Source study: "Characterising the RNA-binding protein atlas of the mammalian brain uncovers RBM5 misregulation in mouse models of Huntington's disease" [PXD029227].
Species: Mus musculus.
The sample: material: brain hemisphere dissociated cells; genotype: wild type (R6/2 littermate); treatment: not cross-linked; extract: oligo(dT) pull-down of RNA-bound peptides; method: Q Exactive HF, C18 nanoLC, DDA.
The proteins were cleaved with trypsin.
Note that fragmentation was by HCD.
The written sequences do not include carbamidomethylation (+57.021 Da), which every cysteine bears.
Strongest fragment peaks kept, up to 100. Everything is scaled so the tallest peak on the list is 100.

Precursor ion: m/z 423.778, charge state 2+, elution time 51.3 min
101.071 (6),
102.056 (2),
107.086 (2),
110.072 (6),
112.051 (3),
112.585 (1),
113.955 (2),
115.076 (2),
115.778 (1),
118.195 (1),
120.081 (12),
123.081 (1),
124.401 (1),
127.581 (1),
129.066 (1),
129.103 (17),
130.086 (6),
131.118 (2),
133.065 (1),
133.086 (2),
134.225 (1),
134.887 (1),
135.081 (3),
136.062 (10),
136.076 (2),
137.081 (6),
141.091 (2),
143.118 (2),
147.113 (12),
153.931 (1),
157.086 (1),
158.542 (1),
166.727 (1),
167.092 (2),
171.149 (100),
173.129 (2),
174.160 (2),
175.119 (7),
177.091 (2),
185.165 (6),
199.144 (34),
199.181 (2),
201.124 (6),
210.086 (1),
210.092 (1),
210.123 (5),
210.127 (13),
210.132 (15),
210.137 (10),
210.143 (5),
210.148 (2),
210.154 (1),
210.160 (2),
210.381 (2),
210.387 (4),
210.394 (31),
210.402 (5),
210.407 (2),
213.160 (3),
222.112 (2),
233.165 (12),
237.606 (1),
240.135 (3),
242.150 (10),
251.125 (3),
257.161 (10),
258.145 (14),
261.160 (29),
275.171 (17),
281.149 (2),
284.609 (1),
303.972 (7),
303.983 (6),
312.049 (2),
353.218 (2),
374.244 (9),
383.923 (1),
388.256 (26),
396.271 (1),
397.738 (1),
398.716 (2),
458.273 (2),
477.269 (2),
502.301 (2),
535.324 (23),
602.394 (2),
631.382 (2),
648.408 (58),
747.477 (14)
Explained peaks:
mz,ion
101.071,immonium Q
120.081,immonium F
129.103,y1-H2O
130.086,y1-NH3
147.113,y1
171.149,a2
185.165,int(VL-CO)
199.144,b2
213.160,int(VL)
233.165,int(LF-CO)
242.150,int(LQ)
257.161,y2-H2O
258.145,y2-NH3
261.160,int(LF)
275.171,y2
374.244,y6^2
388.256,y3
502.301,int(LFLQ)
535.324,y4
631.382,y5-NH3
648.408,y5
747.477,y6
Ranking:
1. VVLFLQK (0.99)
Mods: none; Elemental formula: C42H71N9O9; Explained intensity: 65%; Bond coverage: 6 of 6; Source protein: Unconventional myosin-Id (Myo1d, Q5SYD0); Location: 701-707; Protein's organism: Mus musculus; Precursor neutral mass: 845.541 Da; Residues the ladder does not order: none